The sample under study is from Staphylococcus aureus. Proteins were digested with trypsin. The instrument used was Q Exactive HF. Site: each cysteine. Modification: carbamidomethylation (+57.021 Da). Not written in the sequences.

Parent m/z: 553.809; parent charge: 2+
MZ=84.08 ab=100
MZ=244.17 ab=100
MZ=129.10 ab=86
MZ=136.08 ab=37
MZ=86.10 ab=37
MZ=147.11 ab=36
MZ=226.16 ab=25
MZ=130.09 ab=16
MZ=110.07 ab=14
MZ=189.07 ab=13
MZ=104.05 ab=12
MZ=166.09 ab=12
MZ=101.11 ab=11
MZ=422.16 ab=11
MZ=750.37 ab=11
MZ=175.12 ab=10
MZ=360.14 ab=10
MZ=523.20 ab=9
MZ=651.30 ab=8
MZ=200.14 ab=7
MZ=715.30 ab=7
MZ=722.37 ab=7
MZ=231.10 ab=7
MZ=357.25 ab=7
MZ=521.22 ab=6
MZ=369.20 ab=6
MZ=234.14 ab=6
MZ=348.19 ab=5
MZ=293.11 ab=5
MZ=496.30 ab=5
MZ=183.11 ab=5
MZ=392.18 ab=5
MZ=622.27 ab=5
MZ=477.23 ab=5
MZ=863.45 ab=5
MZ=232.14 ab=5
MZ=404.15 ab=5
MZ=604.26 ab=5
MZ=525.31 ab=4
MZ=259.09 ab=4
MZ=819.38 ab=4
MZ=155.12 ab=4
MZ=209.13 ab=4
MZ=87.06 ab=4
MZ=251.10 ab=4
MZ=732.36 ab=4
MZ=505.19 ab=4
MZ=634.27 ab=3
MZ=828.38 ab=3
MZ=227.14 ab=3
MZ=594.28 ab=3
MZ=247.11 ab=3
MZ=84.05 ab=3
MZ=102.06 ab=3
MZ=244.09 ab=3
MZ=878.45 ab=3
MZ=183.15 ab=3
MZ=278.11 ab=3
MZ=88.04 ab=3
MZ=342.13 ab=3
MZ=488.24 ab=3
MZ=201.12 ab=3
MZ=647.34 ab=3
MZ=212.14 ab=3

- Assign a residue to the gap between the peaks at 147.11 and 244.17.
  The two peaks differ by 97.06; this matches proline (P), residue mass 97.05.

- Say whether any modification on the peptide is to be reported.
  No modifications to list.

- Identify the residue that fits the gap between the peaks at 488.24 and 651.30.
  The spacing of 163.06 matches tyrosine (Y), whose residue mass is 163.06.

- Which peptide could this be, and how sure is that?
  KTEEYVIPK
Confidence: 99%

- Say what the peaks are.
  imm(K-NH3)	84.08
y2	244.17
y1-H2O	129.10
imm(Y)	136.08
imm(L/I)	86.10
y1	147.11
y2-H2O	226.16
y1-NH3	130.09
a1	101.11
internal EEY	422.16
b6	750.37
internal TEE	360.14
internal TEEY	523.20
b5	651.30
a6	722.37
y3	357.25
internal EEYV	521.22
internal EYV	392.18
b7	863.45
internal EEY-H2O	404.15
b6-H2O	732.36
b5-NH3	634.27
y2-NH3	227.14
imm(E-H2O)	84.05
imm(E)	102.06
internal TEE-H2O	342.13
b4	488.24
b2-H2O	212.14

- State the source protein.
  YdhG-like domain-containing protein (TMSFP482_23180, A0A5S9C746), residues 131 to 139; number of other genes with the same peptide: 8.

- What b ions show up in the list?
  b4, b5, b6 and b7.

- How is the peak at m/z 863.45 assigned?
  The peak at m/z 863.45 comes from b7, that is, the first 7 residues (KTEEYVI), charge 1+.